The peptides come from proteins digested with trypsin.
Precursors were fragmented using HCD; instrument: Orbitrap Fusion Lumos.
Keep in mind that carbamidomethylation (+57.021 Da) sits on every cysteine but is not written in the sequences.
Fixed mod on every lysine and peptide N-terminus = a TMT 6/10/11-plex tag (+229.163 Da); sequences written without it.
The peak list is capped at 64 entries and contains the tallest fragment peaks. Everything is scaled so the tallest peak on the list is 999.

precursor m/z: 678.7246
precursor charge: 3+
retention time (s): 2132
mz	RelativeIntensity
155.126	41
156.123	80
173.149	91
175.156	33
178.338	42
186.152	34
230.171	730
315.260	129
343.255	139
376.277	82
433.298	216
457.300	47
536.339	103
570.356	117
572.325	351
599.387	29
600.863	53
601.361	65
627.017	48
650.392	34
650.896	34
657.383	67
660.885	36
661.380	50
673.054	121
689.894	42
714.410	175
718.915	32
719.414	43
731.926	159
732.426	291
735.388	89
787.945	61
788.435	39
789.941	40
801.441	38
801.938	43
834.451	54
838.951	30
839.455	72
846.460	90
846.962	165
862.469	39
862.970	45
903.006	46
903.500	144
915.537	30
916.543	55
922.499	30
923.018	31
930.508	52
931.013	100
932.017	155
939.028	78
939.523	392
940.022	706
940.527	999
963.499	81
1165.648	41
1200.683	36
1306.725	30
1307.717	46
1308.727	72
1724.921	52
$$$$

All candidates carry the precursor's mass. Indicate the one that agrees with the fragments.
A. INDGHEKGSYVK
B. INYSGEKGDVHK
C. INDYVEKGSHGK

C (INDYVEKGSHGK). b and y ion matches: 7 for A, 5 for B and 18 for C.

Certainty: 99%
Fragment ions: 376.28 y1 | 433.30 y2 | 570.36 y3 | 657.38 y4 | 714.41 y5 | 536.34 y6(2+) | 600.86 y7(2+) | 650.39 y8(2+) | 731.93 y9(2+) | 846.46 y11(2+) | 343.26 b1 | 457.30 b2 | 572.33 b3 | 735.39 b4 | 834.45 b5 | 963.50 b6 | 660.89 b7(2+) | 801.44 b10(2+) | 315.26 a1 | 673.05 precursor-NH3(3+) | 230.17 tag ion | 601.36 y7(2+) isotope | 650.90 y8(2+) isotope | 801.94 b10(2+) isotope | 846.96 y11(2+) isotope